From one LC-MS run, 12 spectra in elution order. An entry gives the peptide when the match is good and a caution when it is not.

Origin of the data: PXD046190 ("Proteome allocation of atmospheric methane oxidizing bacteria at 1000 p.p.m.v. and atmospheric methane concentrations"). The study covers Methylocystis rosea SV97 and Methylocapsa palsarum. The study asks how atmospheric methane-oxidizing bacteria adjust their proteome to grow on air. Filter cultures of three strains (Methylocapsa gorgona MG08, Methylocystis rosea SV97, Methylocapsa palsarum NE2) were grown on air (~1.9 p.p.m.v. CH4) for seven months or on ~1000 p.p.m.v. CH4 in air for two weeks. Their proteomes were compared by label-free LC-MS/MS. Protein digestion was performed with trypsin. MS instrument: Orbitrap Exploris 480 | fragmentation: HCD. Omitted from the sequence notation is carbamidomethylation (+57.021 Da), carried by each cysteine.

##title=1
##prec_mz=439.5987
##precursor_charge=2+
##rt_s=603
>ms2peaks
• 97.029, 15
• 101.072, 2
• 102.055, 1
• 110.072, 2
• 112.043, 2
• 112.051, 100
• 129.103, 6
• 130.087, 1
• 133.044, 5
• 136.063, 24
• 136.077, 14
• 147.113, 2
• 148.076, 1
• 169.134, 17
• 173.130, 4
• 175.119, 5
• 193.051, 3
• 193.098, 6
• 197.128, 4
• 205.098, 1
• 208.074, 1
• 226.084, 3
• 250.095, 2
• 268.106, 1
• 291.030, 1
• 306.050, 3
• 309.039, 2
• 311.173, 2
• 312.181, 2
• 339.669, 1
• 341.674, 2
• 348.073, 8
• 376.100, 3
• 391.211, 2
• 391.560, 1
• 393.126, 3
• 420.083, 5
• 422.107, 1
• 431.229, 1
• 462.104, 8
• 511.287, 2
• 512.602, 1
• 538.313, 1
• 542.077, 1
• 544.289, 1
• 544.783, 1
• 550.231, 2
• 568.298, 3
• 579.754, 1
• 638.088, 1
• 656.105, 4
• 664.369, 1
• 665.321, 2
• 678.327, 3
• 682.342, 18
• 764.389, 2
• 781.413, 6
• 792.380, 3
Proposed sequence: no confident match

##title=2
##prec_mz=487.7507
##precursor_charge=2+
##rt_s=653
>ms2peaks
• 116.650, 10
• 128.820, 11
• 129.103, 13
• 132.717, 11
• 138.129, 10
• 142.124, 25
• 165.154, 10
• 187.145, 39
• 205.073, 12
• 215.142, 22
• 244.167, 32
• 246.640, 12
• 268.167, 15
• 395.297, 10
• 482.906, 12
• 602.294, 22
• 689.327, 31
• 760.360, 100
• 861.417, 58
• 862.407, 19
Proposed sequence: ITASNPSER
Confidence: very likely
Chemical formula: C39H67N13O16; Theoretical neutral mass: 973.4829 Da; Organism: Methylocapsa palsarum
Labelled peaks: 187.145: a2 | 215.142: b2 | 268.167: b3-H2O | 602.294: y5 | 689.327: y6 | 760.360: y7 | 861.417: y8

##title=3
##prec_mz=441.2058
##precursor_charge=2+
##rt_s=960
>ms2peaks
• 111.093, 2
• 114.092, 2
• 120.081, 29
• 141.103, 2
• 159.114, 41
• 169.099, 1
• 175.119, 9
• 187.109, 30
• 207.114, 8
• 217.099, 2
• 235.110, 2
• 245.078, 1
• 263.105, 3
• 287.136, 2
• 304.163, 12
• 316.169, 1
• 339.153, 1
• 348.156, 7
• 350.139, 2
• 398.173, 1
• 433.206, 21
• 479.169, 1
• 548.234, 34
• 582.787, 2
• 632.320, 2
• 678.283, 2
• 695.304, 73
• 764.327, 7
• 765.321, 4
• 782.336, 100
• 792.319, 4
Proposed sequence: VSFDEER
Confidence: near certain
Chemical formula: C37H56N10O15; Theoretical neutral mass: 880.3927 Da; Organism: Methylocapsa palsarum
Labelled peaks: 120.081: Imm-F | 159.114: a2 | 169.099: b2-H2O | 175.119: y1 | 187.109: b2 | 207.114: int. SF-CO | 217.099: int. SF-H2O | 235.110: int. SF | 245.078: int. DE | 263.105: int. FD | 287.136: y2-NH3 | 304.163: y2 | 316.169: b3-H2O | 339.153: y5-H2O++ | 348.156: y5++ | 350.139: int. SFD | 433.206: y3 | 548.234: y4 | 678.283: y5-NH3 | 695.304: y5 | 764.327: y6-H2O | 782.336: y6

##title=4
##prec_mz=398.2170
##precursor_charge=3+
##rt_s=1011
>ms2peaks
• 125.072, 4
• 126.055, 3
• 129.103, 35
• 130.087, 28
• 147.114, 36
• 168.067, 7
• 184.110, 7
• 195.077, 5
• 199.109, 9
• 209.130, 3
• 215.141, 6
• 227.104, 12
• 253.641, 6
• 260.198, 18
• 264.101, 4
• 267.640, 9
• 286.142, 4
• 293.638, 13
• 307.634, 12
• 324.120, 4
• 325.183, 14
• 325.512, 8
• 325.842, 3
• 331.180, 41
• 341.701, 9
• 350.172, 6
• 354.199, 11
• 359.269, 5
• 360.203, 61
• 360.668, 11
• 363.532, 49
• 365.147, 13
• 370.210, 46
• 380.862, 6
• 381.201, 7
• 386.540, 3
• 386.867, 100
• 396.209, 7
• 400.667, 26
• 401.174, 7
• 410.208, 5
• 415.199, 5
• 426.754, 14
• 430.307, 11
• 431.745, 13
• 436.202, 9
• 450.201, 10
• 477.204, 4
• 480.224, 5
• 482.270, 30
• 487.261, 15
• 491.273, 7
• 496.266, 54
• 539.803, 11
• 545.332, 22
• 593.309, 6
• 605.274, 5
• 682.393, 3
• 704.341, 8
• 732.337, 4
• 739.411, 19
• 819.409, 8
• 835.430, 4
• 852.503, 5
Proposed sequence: no reliable match

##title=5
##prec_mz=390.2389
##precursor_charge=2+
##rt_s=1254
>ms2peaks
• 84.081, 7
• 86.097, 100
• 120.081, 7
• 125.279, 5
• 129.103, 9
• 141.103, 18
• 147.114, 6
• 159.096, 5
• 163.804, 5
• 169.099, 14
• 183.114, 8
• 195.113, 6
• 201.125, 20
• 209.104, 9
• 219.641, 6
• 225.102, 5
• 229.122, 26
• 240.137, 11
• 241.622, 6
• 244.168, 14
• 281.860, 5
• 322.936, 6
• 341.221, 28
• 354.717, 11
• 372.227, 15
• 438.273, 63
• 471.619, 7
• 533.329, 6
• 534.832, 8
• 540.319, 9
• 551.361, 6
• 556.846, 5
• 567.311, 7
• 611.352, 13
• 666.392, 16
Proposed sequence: LDLPPPK
Confidence: toss-up
Next best: IDLPPPK - toss-up
Labelled peaks, taking the likeliest candidate: 84.081: Imm-K-NH3 | 86.097: Imm-L/I | 129.103: y1-H2O | 147.114: y1 | 195.113: int. PP | 201.125: a2 | 219.641: y4++ | 229.122: b2 | 244.168: y2 | 341.221: y3 | 438.273: y4 | 551.361: y5 | 666.392: y6

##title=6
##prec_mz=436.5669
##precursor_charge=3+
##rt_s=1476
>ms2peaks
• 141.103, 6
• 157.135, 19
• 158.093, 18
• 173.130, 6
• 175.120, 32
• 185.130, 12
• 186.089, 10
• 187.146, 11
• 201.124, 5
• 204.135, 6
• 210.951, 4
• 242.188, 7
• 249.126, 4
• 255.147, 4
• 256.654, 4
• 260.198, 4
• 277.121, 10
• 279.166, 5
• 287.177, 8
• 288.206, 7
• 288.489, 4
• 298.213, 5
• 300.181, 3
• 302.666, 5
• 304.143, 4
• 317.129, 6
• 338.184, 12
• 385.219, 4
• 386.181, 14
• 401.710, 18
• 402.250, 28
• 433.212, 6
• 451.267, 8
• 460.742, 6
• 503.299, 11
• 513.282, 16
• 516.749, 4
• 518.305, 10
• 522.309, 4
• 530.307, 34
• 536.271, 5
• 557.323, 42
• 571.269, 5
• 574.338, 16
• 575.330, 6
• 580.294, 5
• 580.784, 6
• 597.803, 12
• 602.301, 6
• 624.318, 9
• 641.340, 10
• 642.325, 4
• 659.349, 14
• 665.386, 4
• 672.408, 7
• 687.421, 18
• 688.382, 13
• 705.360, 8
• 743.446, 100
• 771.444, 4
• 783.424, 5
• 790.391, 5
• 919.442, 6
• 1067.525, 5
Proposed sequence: IKFEMEQNLR
Confidence: near certain
Chemical formula: C57H94N16O17S; Theoretical neutral mass: 1306.6704 Da; Organism: Homo sapiens
Labelled peaks: 158.093: y1-NH3 | 175.120: y1 | 242.188: b2 | 288.206: y2 | 385.219: y3-NH3 | 402.250: y3 | 513.282: y4-NH3 | 518.305: b4 | 530.307: y4 | 597.803: y9++ | 641.340: y5-H2O | 642.325: y5-NH3 | 659.349: y5 | 790.391: y6 | 919.442: y7

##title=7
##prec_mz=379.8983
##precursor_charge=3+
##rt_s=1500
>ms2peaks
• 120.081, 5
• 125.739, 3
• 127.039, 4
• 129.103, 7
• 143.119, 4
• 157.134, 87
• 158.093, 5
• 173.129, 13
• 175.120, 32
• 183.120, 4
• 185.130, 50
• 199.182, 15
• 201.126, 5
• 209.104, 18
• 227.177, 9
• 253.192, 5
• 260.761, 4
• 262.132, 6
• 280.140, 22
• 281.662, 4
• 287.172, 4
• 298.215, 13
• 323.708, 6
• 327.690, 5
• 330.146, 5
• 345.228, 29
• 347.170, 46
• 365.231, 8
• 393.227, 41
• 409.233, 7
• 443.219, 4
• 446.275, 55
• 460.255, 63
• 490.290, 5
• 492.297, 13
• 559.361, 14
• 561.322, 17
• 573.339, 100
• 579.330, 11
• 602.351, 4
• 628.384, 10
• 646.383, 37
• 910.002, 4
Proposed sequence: HAAIVSLTGIR
Confidence: near certain
Chemical formula: C50H88N16O14; Theoretical neutral mass: 1136.6666 Da; Organism: Methylocapsa palsarum
Labelled peaks: 158.093: y1-NH3 | 175.120: y1 | 209.104: b2 | 262.132: b3-H2O | 280.140: b3 | 345.228: y3 | 365.231: a4 | 393.227: b4 | 446.275: y4 | 492.297: b5 | 559.361: y5 | 561.322: b6-H2O | 579.330: b6 | 628.384: y6-H2O

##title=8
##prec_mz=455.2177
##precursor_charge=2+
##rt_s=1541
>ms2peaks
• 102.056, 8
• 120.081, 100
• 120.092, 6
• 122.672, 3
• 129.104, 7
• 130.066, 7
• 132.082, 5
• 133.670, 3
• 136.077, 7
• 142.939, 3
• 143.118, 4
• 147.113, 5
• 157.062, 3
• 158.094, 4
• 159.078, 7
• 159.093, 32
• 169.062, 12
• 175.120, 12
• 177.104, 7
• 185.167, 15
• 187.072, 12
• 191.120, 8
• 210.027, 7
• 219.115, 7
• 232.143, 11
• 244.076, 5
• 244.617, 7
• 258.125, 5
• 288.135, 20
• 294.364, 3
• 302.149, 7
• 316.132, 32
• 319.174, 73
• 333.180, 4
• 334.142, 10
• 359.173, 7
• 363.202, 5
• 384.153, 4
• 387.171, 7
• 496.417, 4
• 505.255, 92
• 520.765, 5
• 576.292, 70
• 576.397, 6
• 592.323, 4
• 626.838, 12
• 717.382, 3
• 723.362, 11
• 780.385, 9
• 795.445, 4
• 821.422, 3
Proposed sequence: EGFAWSGR
Confidence: near certain
Chemical formula: C41H56N12O12; Theoretical neutral mass: 908.4141 Da; Organism: Methylocapsa palsarum
Labelled peaks: 102.056: a1 | 120.081: Imm-F | 158.094: y1-NH3 | 159.078: a2 | 159.093: Imm-W | 169.062: b2-H2O | 175.120: y1 | 187.072: b2 | 191.120: int. FA-CO | 219.115: int. FA | 232.143: y2 | 244.617: y4-NH3++ | 258.125: int. AW | 302.149: y3-NH3 | 316.132: b3-H2O | 319.174: y3 | 334.142: b3 | 387.171: b4-H2O | 505.255: y4 | 576.292: y5 | 723.362: y6 | 780.385: y7

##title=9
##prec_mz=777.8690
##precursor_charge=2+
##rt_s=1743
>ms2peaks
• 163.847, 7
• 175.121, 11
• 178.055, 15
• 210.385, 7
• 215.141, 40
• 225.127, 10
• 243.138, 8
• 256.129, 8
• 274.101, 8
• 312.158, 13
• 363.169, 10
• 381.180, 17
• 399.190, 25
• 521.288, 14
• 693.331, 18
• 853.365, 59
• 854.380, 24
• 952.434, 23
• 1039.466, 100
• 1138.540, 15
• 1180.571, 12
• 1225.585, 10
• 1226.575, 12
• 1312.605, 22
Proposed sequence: EISSVSVCGDFQAR
Confidence: near certain
Chemical formula: C64H103N19O24S; Theoretical neutral mass: 1553.7144 Da; Organism: Methylocapsa palsarum
Labelled peaks: 175.121: y1 | 215.141: a2 | 225.127: b2-H2O | 243.138: b2 | 312.158: b3-H2O | 399.190: b4-H2O | 521.288: y4 | 693.331: y6 | 853.365: y7 | 952.434: y8 | 1039.466: y9 | 1138.540: y10 | 1225.585: y11 | 1312.605: y12

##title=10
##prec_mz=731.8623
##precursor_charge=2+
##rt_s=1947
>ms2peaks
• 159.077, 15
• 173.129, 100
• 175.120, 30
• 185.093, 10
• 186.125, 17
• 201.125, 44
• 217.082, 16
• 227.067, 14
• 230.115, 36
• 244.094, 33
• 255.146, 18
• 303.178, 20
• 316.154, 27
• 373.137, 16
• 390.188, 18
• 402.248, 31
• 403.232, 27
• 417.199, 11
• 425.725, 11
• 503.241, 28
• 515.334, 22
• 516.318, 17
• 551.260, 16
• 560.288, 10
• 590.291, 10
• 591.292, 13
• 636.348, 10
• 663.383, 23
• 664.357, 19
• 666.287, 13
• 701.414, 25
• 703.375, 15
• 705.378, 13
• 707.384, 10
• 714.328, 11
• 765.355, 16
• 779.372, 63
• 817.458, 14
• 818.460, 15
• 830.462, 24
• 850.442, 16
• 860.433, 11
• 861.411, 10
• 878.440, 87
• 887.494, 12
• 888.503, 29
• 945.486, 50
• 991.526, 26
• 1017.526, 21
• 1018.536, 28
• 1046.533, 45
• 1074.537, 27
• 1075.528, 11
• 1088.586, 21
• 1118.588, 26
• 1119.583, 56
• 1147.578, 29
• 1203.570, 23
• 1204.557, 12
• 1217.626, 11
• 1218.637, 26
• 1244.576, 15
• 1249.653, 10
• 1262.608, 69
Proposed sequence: SLDTTDEWIVQR
Confidence: very likely
Chemical formula: C63H99N17O23; Theoretical neutral mass: 1461.7100 Da; Organism: Methylocapsa palsarum
Labelled peaks: 173.129: a2 | 175.120: y1 | 201.125: b2 | 303.178: y2 | 316.154: b3 | 402.248: y3 | 417.199: b4 | 515.334: y4 | 701.414: y5 | 830.462: y6 | 945.486: y7 | 1046.533: y8 | 1147.578: y9 | 1262.608: y10

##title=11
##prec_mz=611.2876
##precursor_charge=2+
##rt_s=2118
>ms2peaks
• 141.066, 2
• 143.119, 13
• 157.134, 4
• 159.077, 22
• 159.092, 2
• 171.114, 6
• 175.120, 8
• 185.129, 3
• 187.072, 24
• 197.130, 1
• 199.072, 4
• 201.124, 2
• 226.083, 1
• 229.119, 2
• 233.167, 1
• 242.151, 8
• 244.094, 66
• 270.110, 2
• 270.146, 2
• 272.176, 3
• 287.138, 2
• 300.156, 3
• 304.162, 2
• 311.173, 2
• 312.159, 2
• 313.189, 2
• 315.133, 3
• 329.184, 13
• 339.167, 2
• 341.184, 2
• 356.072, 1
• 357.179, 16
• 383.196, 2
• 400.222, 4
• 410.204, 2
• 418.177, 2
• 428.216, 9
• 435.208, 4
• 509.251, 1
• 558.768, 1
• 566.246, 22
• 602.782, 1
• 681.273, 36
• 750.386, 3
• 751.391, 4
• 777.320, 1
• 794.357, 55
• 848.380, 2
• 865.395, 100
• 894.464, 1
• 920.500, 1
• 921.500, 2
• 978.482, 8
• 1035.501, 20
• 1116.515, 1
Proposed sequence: DAGLALDMMER
Confidence: near certain
Chemical formula: C49H84N14O18S2; Theoretical neutral mass: 1220.5529 Da; Organism: Methylocapsa palsarum
Labelled peaks: 143.119: int. GL-CO | 157.134: int. LA-CO | 159.077: a2 | 171.114: int. GL | 175.120: y1 | 185.129: int. LA | 187.072: b2 | 201.124: int. LD-CO | 226.083: b3-H2O | 229.119: int. LD | 242.151: int. AGL | 244.094: b3 | 287.138: y2-NH3 | 300.156: int. ALD | 304.162: y2 | 313.189: int. AGLA | 329.184: a4 | 339.167: b4-H2O | 357.179: b4 | 400.222: a5 | 410.204: b5-H2O | 418.177: y3-NH3 | 428.216: b5 | 435.208: y3 | 509.251: y9-H2O++ | 566.246: y4 | 681.273: y5 | 794.357: y6 | 865.395: y7 | 978.482: y8 | 1035.501: y9

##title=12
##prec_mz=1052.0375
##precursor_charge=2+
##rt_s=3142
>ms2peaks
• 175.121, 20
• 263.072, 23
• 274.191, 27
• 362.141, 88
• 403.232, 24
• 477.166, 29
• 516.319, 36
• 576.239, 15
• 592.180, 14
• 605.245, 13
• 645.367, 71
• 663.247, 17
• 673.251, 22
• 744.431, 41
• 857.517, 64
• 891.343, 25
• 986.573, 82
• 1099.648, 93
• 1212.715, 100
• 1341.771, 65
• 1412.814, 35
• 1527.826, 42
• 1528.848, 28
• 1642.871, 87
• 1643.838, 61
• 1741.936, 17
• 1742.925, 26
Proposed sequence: VDM(+15.99)VDDAELLELVELEVR
Confidence: near certain
Chemical formula: C90H151N21O34S; Theoretical neutral mass: 2102.0453 Da; Organism: Methylocapsa palsarum
Labelled peaks: 175.121: y1 | 263.072: int. DM(+15.99) | 274.191: y2 | 362.141: b3 | 403.232: y3 | 477.166: int. DM(+15.99)VD | 516.319: y4 | 576.239: b5 | 645.367: y5 | 673.251: b6-H2O | 744.431: y6 | 857.517: y7 | 891.343: b8 | 986.573: y8 | 1099.648: y9 | 1212.715: y10 | 1341.771: y11 | 1412.814: y12 | 1527.826: y13 | 1642.871: y14 | 1741.936: y15 | 1742.925: y15 iso1